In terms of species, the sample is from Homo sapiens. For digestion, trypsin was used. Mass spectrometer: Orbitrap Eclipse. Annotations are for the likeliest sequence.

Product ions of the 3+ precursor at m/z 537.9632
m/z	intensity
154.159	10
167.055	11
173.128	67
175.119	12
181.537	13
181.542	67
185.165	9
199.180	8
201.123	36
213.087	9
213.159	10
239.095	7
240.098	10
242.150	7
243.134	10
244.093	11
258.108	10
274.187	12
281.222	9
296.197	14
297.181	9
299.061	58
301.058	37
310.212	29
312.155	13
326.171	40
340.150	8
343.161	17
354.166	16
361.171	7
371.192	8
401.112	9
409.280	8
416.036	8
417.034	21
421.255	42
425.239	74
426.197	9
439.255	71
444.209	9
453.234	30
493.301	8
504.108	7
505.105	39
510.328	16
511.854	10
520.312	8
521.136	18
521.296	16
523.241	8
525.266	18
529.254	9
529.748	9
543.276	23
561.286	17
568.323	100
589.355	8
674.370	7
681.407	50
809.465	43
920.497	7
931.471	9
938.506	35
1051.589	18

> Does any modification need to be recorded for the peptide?
Nope.

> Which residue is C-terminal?
R = arginine.

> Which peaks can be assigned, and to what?
173.128,a2
175.119,y1
201.123,b2
274.187,y2
361.171,internal-VSSS
371.192,internal-IEQ
421.255,y3
444.209,b5-H2O
543.276,b6-H2O
561.286,b6
568.323,y4
674.370,b7
681.407,y5
809.465,y6
920.497,y7-H2O
931.471,b9
938.506,y7
1051.589,y8

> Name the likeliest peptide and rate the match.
{"TVSSSVIEQLFFVR": "99%"}